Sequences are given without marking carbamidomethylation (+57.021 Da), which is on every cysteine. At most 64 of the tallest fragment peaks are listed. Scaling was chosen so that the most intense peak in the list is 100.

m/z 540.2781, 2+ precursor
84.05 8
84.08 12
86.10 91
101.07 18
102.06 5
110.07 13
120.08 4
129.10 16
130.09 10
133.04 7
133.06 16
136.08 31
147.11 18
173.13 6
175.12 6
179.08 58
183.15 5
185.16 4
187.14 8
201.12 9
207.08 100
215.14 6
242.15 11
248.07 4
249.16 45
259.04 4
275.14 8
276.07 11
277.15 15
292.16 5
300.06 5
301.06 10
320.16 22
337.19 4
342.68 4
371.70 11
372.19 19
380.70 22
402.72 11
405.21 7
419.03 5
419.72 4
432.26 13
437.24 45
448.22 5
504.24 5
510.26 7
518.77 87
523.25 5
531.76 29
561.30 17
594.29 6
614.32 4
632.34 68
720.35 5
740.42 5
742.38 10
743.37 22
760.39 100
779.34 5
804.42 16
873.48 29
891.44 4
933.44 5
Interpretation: (carb)-YIQAEREK (near certain, 99%)
Chemical formula: C46H74N14O16
Theoretical neutral mass: 1078.5407 Da
Precursor error: +0.9 ppm
Intensity explained: 69%
Protein match: Serine/threonine-protein phosphatase 1 regulatory subunit 10 (PPP1R10, Q96QC0)
Location: 484-491
Observed mass: 1078.542 Da
Order not shown by the fragments: R6-E7
Fragment annotation: 147.11 [y_1] | 432.26 [y_3] | 561.30 [y_4] | 632.34 [y_5] | 760.39 [y_6] | 380.70 [y_6(2+)] | 873.48 [y_7] | 437.24 [y_7(2+)] | 207.08 [b_1] | 320.16 [b_2] | 448.22 [b_3] | 933.44 [b_7] | 129.10 [y_1-H2O] | 130.09 [y_1-NH3] | 614.32 [y_5-H2O] | 742.38 [y_6-H2O] | 743.37 [y_6-NH3] | 371.70 [y_6-H2O(2+)] | 372.19 [y_6-NH3(2+)] | 179.08 [a_1] | 292.16 [a_2] | 531.76 [prec-NH3(2+)] | 242.15 [IQ internal] | 84.05 [imm(E-H2O)] | 84.08 [imm(K-NH3)] | 86.10 [imm(L/I)] | 101.07 [imm(Q)] | 102.06 [imm(E)] | 136.08 [imm(Y)]

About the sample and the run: Organism(s): Homo sapiens. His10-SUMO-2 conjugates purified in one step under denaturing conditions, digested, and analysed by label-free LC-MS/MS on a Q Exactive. Conditions of this sample: strain: U2OS; treatment: hydroxyurea; time: 24 h; extract: His10-SUMO-2 conjugate purification (denaturing). Proteins were subjected to digestion with trypsin. For these spectra the fragmentation method was HCD.